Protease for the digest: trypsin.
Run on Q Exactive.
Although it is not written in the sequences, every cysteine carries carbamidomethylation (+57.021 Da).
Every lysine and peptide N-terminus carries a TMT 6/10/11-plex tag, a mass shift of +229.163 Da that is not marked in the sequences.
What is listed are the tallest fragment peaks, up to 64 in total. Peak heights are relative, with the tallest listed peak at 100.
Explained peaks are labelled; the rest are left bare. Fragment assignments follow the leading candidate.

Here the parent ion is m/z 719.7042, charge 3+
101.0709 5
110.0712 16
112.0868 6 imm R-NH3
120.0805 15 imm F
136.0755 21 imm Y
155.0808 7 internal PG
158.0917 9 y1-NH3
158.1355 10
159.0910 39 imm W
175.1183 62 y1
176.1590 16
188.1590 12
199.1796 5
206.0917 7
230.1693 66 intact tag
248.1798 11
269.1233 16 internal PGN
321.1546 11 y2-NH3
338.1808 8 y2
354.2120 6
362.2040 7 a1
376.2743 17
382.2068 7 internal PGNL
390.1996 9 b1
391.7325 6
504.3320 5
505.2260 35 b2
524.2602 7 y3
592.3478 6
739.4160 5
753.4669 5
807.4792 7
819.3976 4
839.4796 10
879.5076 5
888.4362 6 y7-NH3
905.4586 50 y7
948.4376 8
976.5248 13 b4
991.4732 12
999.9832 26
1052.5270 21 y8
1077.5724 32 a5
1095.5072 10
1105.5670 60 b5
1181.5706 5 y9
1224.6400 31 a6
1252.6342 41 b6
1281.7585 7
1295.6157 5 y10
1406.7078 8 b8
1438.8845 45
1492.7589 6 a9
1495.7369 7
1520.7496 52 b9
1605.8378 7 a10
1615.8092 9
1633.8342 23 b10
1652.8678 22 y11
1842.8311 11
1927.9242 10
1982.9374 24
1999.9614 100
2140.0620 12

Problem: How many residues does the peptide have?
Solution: A total of 13 residues.

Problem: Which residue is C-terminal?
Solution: Arginine [R].

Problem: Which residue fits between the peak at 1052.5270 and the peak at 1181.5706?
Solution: Here the gap is 129.0436, a match for glutamate (E) with its residue mass of 129.0426.

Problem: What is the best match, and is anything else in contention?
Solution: CDKNEFPGNLWYR, probability 99%